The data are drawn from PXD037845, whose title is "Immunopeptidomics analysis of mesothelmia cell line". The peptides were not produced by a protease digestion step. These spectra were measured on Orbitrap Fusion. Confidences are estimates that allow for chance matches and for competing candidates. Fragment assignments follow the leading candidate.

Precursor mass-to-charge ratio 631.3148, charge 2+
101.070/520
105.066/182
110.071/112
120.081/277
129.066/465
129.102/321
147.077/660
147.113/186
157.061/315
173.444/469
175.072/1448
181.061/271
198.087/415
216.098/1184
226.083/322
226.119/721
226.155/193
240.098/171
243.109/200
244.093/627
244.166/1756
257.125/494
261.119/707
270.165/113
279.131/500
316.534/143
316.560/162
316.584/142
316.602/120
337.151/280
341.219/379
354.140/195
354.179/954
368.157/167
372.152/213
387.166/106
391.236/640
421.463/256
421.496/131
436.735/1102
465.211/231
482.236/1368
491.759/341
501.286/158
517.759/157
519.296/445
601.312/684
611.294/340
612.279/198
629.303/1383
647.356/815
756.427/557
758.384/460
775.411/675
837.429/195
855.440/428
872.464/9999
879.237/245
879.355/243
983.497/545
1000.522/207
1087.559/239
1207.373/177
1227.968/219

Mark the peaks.
147.11: y(1)
244.17: y(2)
391.24: y(3)
519.30: y(4)
647.36: y(5)
775.41: y(6)
872.46: y(7)
436.74: y(7)++
1000.52: y(8)
1087.56: y(9)
175.07: b(2)
129.10: y(1)-H2O
226.16: y(2)-H2O
501.29: y(4)-H2O
758.38: y(6)-NH3
855.44: y(7)-NH3
983.50: y(8)-NH3
157.06: b(2)-H2O
244.09: b(3)-H2O
372.15: b(4)-H2O
147.08: a(2)
198.09: internal-SQ-H2O
216.10: internal-SQ
226.12: internal-QP
257.13: internal-QQ
354.18: internal-QPQ
482.24: internal-QPQQ
629.30: internal-PQQQF
101.07: Imm-Q
120.08: Imm-F

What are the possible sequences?
SSSQPQQQFPK (confidence 0.99)

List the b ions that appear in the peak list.
b2.

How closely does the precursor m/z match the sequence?
m/z calculated: 631.3122. Resulting error: +4.1 ppm.

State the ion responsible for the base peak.
The identity of the m/z 872.464 peak is y(7): the last 7 residues (PQQQFPK), charge 1+.

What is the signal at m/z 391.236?
The peak at m/z 391.236 is y(3): the last 3 residues (FPK), charge 1+.